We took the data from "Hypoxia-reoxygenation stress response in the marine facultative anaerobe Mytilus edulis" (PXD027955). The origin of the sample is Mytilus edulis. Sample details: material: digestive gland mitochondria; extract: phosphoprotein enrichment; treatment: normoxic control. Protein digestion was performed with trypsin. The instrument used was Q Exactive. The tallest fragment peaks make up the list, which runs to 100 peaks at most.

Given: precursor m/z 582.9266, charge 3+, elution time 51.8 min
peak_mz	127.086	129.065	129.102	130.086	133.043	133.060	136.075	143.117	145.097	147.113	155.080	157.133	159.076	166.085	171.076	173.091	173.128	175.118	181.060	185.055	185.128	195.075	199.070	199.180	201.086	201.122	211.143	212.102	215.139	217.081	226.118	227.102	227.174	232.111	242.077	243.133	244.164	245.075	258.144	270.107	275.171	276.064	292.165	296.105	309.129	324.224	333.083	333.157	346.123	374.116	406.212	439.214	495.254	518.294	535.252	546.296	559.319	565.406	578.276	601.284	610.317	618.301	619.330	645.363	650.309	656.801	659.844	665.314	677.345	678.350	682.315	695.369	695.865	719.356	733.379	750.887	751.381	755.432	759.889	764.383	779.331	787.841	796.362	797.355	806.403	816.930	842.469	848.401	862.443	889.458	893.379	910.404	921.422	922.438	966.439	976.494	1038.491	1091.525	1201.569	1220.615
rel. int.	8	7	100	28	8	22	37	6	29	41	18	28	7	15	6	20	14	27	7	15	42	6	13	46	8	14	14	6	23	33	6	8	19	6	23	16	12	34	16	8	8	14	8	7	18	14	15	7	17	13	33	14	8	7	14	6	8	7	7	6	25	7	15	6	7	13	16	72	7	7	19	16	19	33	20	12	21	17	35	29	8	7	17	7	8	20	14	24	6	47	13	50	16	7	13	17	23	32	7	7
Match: ATDEEYKNNFEC(cam)VK 99%
Modified residues: carbamidomethylation on C12
Calculated mass: 1745.7567 Da
Mass error: +0.7 ppm
Explained intensity: 30%
Bonds covered: 9 of 13
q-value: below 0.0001
From protein: GPR158/179 extracellular domain-containing protein (MEDL_55765, A0A8S3UBG0)
Location: 369-382
Species: Mytilus edulis
Peak assignments: y1 at 147.113 | y3 at 406.212 | y4 at 535.252 | y5 at 682.315 | y6 at 796.362 | y7 at 910.404 | y8 at 1038.491 | y9 at 1201.569 | y9^2 at 601.284 | y12^2 at 787.841 | b2 at 173.091 | y1-H2O at 129.102 | y1-NH3 at 130.086 | y6-NH3 at 779.331 | y7-NH3 at 893.379 | y10-H2O^2 at 656.801 | b2-H2O at 155.080 | b3-H2O at 270.107 | a2 at 145.097 | internal-TDE at 346.123 | internal-DEE at 374.116 | immonium C(cam) at 133.043 | immonium Y at 136.075